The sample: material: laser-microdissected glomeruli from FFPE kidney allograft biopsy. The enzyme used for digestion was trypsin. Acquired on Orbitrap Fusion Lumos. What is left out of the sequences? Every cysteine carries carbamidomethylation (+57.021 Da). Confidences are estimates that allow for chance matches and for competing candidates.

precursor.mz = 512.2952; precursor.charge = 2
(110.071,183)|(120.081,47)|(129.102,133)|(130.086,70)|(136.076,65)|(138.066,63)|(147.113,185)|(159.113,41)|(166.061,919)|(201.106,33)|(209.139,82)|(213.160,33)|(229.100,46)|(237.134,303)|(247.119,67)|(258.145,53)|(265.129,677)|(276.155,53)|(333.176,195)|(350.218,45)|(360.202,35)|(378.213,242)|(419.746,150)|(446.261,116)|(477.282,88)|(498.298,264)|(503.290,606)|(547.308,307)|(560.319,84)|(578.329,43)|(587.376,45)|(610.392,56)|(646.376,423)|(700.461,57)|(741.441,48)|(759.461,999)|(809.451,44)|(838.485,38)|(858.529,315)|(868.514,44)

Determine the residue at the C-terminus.
K, that is, lysine.

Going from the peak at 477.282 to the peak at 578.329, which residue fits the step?
Gap: 101.047 | Match: threonine (T) | Residue mass: 101.048

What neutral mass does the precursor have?
The m/z less the proton mass (1.00728), all multiplied by 2, is 1022.576 Da.

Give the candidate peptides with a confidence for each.
[+27.9949]-HVLVTLGEK
Reliability: 90%
Alternatives: none

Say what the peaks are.
y1	147.11
y2	276.16
y3	333.18
y4	446.26
y5	547.31
y6	646.38
y7	759.46
y8	858.53
b1	166.06
b2	265.13
b3	378.21
b4	477.28
b5	578.33
y1-H2O	129.10
y1-NH3	130.09
y2-H2O	258.15
b2-H2O	247.12
b3-H2O	360.20
b5-H2O	560.32
a1	138.07
a2	237.13
a3	350.22
prec-H2O++	503.29
int. VL	213.16
imm H	110.07

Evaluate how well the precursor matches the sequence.
The expected m/z is 512.2953, making the error -0.2 ppm.

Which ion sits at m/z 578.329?
Peak at m/z 578.329, assigned b5: the first 5 residues (HVLVT), charge 1+.

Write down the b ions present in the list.
b1, b2, b3, b4 and b5.